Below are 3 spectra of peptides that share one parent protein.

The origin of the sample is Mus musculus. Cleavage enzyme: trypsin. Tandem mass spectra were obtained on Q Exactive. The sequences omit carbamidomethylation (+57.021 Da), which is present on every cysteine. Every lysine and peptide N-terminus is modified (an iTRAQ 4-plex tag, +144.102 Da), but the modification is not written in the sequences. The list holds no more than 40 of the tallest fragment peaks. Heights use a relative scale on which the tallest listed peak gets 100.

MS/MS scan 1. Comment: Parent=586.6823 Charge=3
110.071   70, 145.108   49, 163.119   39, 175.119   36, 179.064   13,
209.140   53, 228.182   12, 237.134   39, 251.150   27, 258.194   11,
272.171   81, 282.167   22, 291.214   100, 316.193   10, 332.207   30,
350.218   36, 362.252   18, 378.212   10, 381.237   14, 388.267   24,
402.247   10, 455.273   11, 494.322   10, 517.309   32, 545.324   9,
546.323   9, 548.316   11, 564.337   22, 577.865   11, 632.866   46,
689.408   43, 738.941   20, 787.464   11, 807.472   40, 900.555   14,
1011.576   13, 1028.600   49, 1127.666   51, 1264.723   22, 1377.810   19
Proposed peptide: HVLHVQLNRPEK
Match probability: 99%
Peak identities:
| m/z | ion |
|---|---|
| 110.071 | imm H |
| 145.108 | intact tag |
| 209.140 | internal-HV-CO |
| 237.134 | internal-HV |
| 251.150 | internal-LH |
| 282.167 | b1 |
| 291.214 | y1 |
| 316.193 | b4²⁺ |
| 350.218 | internal-VLH |
| 381.237 | b2 |
| 402.247 | y2-H2O |
| 494.322 | b3 |
| 517.309 | y3 |
| 564.337 | y8²⁺ |
| 632.866 | y9²⁺ |
| 689.408 | y10²⁺ |
| 738.941 | y11²⁺ |
| 787.464 | y5 |
| 1011.576 | y7-NH3 |
| 1028.600 | y7 |
| 1127.666 | y8 |
| 1264.723 | y9 |
| 1377.810 | y10 |

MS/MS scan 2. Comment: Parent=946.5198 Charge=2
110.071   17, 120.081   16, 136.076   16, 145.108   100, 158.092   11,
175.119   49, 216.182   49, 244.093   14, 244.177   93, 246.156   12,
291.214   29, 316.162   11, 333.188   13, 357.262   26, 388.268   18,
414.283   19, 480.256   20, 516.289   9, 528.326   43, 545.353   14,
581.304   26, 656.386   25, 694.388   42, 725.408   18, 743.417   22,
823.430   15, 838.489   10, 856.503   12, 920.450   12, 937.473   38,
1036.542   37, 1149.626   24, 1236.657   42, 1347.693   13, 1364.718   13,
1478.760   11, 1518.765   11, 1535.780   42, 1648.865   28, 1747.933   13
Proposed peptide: VIGNQSLVNELTFSAR
Match probability: 99%
Peak identities:
| m/z | ion |
|---|---|
| 120.081 | imm F |
| 145.108 | intact tag |
| 158.092 | y1-NH3 |
| 175.119 | y1 |
| 216.182 | a1 |
| 244.093 | internal-NE |
| 244.177 | b1 |
| 246.156 | y2 |
| 316.162 | y3-NH3 |
| 333.188 | y3 |
| 357.262 | b2 |
| 414.283 | b3 |
| 480.256 | y4 |
| 528.326 | b4 |
| 581.304 | y5 |
| 656.386 | b5 |
| 694.388 | y6 |
| 725.408 | b6-H2O |
| 743.417 | b6 |
| 823.430 | y7 |
| 838.489 | b7-H2O |
| 856.503 | b7 |
| 920.450 | y8-NH3 |
| 937.473 | y8 |
| 1036.542 | y9 |
| 1149.626 | y10 |
| 1236.657 | y11 |
| 1347.693 | y12-NH3 |
| 1364.718 | y12 |
| 1478.760 | y13 |
| 1518.765 | y14-NH3 |
| 1535.780 | y14 |
| 1648.865 | y15 |

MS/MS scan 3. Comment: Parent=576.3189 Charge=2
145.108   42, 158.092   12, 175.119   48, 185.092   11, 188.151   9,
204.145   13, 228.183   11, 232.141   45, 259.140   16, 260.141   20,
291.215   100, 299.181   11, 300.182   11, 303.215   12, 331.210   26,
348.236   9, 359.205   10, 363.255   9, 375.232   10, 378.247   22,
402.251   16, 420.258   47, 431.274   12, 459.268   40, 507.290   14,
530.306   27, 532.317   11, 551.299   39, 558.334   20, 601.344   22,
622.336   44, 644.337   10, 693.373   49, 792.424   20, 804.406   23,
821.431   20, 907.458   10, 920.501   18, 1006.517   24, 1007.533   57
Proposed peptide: SVQAAMEK
Match probability: 99%
Peak identities:
| m/z | ion |
|---|---|
| 145.108 | intact tag |
| 204.145 | a1 |
| 232.141 | b1 |
| 291.215 | y1 |
| 303.215 | a2 |
| 331.210 | b2 |
| 402.251 | y2-H2O |
| 420.258 | y2 |
| 431.274 | a3 |
| 459.268 | b3 |
| 530.306 | b4 |
| 551.299 | y3 |
| 601.344 | b5 |
| 622.336 | y4 |
| 693.373 | y5 |
| 804.406 | y6-NH3 |
| 821.431 | y6 |
| 920.501 | y7 |

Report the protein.
Delta(3,5)-Delta(2,4)-dienoyl-CoA isomerase, mitochondrial (Ech1, O35459).

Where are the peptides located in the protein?
HVLHVQLNRPEK (65-76), VIGNQSLVNELTFSAR (214-229), SVQAAMEK (309-316).

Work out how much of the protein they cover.
The protein has 327 residues and they cover 36 of them (11%).